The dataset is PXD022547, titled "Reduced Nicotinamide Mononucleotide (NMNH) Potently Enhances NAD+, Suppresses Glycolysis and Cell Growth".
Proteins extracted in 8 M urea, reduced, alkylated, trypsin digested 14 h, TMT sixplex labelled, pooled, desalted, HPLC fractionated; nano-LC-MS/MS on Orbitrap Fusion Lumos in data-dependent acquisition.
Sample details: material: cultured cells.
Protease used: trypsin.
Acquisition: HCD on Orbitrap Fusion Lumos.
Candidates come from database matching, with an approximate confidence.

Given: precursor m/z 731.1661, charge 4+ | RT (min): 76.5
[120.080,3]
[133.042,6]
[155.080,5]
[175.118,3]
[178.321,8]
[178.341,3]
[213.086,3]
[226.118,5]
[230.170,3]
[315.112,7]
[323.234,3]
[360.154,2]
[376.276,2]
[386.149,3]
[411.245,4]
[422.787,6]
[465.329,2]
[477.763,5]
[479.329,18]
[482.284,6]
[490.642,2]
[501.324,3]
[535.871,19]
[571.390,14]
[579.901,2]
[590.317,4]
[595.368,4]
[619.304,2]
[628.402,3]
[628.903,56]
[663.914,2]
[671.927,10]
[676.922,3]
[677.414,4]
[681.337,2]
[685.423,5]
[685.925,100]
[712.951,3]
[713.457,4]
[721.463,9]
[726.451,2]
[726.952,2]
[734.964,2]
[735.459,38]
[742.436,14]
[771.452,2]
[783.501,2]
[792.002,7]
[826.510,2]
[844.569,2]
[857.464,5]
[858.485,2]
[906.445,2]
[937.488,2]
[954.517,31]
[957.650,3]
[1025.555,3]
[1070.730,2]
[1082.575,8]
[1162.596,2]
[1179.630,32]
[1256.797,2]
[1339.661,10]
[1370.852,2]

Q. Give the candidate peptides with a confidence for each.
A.
1. (tmt)-K(tmt)GTVLLADNVIC(cam)PGAPDFLAHVR - very high

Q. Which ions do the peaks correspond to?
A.
120.080  Imm-F
133.042  Imm-C(cam)
155.080  int. PG
175.118  y1
213.086  int. PD
226.118  int. PGA
230.170  intact tag
315.112  int. C(cam)PG
360.154  int. PDF
386.149  int. C(cam)PGA
411.245  y3
422.787  b4++
477.763  y8++
479.329  b5++
482.284  y4
535.871  b6++
571.390  b7++
590.317  y11++
595.368  y5
628.903  b8++
676.922  b9-H2O++
677.414  b9-NH3++
681.337  int. PDFLAH
685.925  b9++
726.451  b10-H2O++
726.952  b10-NH3++
735.459  b10++
742.436  y6
792.002  b11++
844.569  b4
857.464  y7
937.488  y8-NH3
954.517  y8
957.650  b5
1025.555  y9
1070.730  b6
1082.575  y10
1162.596  y11-NH3
1179.630  y11
1256.797  b8
1339.661  y12
1370.852  b9

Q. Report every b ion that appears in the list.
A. b4, b5, b6, b7, b8, b9, b10 and b11.